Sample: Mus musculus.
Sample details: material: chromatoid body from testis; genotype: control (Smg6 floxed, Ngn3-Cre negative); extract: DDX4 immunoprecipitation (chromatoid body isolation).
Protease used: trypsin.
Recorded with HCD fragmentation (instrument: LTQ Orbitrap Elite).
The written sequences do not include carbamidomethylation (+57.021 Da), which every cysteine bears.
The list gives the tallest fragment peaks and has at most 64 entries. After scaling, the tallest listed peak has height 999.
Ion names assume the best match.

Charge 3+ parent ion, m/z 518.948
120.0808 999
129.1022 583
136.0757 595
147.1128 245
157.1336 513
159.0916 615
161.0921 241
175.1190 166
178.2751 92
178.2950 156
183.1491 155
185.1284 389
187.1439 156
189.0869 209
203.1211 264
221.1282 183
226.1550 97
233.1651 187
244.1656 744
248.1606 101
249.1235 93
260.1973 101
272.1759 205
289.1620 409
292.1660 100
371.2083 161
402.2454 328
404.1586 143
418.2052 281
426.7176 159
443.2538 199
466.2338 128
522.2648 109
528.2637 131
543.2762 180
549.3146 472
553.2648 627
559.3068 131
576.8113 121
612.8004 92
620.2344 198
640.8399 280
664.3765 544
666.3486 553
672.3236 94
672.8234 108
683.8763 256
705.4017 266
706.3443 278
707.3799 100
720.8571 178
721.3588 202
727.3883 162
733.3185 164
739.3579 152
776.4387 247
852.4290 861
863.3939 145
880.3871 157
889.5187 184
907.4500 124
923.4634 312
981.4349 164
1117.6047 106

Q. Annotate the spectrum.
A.
175.1190 → y(1) +R
289.1620 → y(3) +GG
402.2454 → y(4) +L
549.3146 → y(5) +F
705.4017 → y(7) +GV
776.4387 → y(8) +A
889.5187 → y(9) +L
683.8763 → y(13)++
727.3883 → y(14)++ +S
189.0869 → b(2) +TS
907.4500 → b(9)
161.0921 → a(2)
120.0808 → F immonium
136.0757 → Y immonium

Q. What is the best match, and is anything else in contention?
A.
1. TSGEYKLAGVFLGGR (confident, 99%)